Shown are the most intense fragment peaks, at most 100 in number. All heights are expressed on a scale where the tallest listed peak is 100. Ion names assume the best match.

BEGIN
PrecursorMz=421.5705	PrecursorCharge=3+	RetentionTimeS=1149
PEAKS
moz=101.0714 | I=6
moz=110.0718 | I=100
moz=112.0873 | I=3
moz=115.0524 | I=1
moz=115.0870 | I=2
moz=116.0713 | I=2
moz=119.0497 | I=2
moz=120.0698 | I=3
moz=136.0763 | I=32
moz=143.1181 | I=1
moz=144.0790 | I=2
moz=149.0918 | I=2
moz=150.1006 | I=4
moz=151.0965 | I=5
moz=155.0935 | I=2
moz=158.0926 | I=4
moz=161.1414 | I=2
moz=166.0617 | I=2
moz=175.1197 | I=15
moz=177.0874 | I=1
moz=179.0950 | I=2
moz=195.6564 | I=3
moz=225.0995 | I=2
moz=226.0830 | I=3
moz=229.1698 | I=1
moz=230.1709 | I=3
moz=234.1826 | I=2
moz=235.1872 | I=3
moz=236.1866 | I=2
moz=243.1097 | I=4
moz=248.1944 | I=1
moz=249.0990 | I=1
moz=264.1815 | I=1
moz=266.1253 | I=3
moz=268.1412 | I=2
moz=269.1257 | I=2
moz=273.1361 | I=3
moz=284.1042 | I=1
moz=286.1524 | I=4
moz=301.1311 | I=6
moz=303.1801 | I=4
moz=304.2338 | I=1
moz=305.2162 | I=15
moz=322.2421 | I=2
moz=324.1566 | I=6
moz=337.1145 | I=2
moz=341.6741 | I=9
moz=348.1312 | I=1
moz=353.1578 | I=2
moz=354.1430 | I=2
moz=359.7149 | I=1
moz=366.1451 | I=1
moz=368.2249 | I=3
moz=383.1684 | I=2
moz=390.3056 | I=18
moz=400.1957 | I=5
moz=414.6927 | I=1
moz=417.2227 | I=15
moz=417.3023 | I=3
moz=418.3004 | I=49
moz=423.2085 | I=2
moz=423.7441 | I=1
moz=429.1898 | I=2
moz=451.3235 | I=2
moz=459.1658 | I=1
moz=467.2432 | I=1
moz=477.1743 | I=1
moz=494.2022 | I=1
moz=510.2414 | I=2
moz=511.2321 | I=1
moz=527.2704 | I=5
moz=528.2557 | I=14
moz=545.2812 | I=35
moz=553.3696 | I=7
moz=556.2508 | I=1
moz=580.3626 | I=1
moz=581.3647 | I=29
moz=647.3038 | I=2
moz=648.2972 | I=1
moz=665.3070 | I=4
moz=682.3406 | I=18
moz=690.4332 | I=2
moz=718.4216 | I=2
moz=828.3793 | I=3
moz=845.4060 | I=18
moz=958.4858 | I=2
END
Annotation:
y1+	175.1197
y2+	303.1801
y3+	417.2227
y4+	545.2812
y5+	682.3406
y5++	341.6741
y6+	845.4060
y6++	423.2085
b1+	418.3004
b2+	581.3647
b3+	718.4216
b3++	359.7149
b4++	423.7441
y1-NH3+	158.0926
y2-NH3+	286.1524
y3-NH3+	400.1957
y4-H2O+	527.2704
y4-NH3+	528.2557
y6-NH3+	828.3793
y6-NH3++	414.6927
a1+	390.3056
a2+	553.3696
a3+	690.4332
internal-QN	243.1097
internal-HQ	266.1253
internal-YH-CO	273.1361
internal-YH	301.1311
internal-YHQ	429.1898
imm Q	101.0714
imm H	110.0718
imm R-NH3	112.0873
imm Y	136.0763
intact tag	305.2162
Top hit: [TMTpro]-IYHQNQR, probability 0.99
Modifications: a TMTpro tag on the N-terminus
Monoisotopic mass: 1261.6852 Da
Precursor error: +3.5 ppm
Share of listed intensity explained: 80%
Backbone bonds with an ion: 6 of 6
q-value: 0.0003
Precursor neutral mass: 1261.690 Da

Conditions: The sample is from Mus musculus. Sample conditions: material: medial prefrontal cortex. enzyme=trypsin. MS used: Orbitrap Fusion Lumos.